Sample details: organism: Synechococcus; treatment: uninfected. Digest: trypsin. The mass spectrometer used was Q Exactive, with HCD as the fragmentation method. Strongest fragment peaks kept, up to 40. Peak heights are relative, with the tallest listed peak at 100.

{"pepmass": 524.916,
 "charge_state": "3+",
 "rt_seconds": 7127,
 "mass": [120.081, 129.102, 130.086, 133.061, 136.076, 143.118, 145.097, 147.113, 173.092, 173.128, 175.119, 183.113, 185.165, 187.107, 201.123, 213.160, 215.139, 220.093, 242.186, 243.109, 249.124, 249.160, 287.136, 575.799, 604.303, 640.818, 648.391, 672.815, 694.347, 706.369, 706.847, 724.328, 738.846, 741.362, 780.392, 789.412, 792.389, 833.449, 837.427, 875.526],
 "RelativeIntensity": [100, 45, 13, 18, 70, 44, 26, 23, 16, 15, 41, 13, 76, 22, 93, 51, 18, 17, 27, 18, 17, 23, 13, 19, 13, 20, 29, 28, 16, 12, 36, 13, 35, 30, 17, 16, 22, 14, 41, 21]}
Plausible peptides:
1) DLDM[+15.9949]ELVHAQETR	90%
Chemical formula: C64H105N19O25S
Monoisotopic mass: 1571.7250 Da
Order not shown by the fragments: D1-L2, D3-V7, A9-T12
Labelled peaks:
* 201.123 = a2
* 175.119 = y1
* 741.362 = y6
* 672.815 = y11^2+
* 640.818 = y11-CH4SO^2+
* 724.328 = y6-NH3
* 604.303 = y5